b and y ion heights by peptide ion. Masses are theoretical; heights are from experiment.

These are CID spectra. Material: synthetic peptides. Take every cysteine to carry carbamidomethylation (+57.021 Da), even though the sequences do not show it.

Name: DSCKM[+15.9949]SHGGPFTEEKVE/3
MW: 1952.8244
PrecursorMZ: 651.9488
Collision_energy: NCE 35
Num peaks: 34
247.129 13 y2
363.097 4 b3
375.224 6 y3
431.663 10 b7^2
460.173 6 b8^2
488.684 12 b9^2
489.743 17 y8^2
491.192 6 b4
504.266 12 y4
518.253 3 y9^2
537.211 6 b10^2
546.764 8 y10^2
610.745 17 b11^2
615.293 18 y11^2
633.309 16 y5
638.227 5 b5
658.810 6 y12^2
661.269 5 b12^2
725.259 21 b6
732.327 18 y13^2
734.357 17 y6
790.311 69 b14^2
796.375 14 y14^2
854.359 100 b15^2
862.318 13 b7
876.390 16 y15^2
881.425 4 y7
903.893 16 b16^2
919.340 4 b8
976.361 6 b9
978.478 10 y8
1035.499 5 y9
1092.521 12 y10
1220.482 1 b11

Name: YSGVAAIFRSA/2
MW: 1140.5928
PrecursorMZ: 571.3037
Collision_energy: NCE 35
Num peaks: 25
177.087 3 y2
251.103 11 b2
297.174 3 y5^2
308.124 6 b3
332.692 2 y6^2
333.188 18 y3
368.211 6 y7^2
407.193 26 b4
417.745 2 y8^2
446.256 1 y9^2
478.230 23 b5
480.257 73 y4
483.264 44 b9^2
489.772 3 y10^2
526.780 30 b10^2
549.267 57 b6
593.341 46 y5
662.351 33 b7
664.378 52 y6
735.415 100 y7
809.419 17 b8
834.483 4 y8
891.505 24 y9
965.520 24 b9
978.537 3 y10

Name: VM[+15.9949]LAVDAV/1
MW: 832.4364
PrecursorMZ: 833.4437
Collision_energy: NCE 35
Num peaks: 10
247.111 1 b2
360.195 6 b3
403.219 2 y4
431.232 21 b4
474.256 3 y5
530.301 35 b5
587.340 14 y6
645.328 29 b6
716.365 100 b7
734.375 2 y7

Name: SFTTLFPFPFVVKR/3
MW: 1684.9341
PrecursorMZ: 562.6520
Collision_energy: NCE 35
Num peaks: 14
235.108 11 b2
336.155 5 b3
373.240 9 y6^2
446.774 3 y7^2
495.300 13 y8^2
501.351 3 y4
568.834 22 y9^2
625.376 27 y10^2
648.419 3 y5
675.900 34 y11^2
697.356 3 b6
726.424 100 y12^2
745.472 10 y6
892.540 1 y7

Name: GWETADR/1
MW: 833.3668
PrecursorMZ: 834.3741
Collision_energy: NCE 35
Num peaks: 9
244.108 10 b2
361.183 10 y3
373.151 5 b3
462.231 100 y4
474.198 7 b4
545.235 8 b5
591.273 18 y5
660.262 14 b6
777.353 4 y6

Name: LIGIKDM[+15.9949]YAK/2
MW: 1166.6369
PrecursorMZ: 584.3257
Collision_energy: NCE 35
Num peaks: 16
227.175 12 b2
284.197 17 b3
381.213 2 y3
386.189 7 y6^2
397.281 10 b4
471.242 100 y8^2
525.376 2 b5
527.784 31 y9^2
528.249 31 y4
640.403 17 b6
643.276 21 y5
771.371 38 y6
884.455 5 y7
941.476 57 y8
950.502 5 b8
1021.539 12 b9

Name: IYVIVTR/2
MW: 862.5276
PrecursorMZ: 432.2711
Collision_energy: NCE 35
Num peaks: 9
276.167 5 y2
277.155 54 b2
375.235 15 y3
376.223 22 b3
488.319 35 y4
489.307 14 b4
587.388 100 y5
588.376 32 b5
750.451 5 y6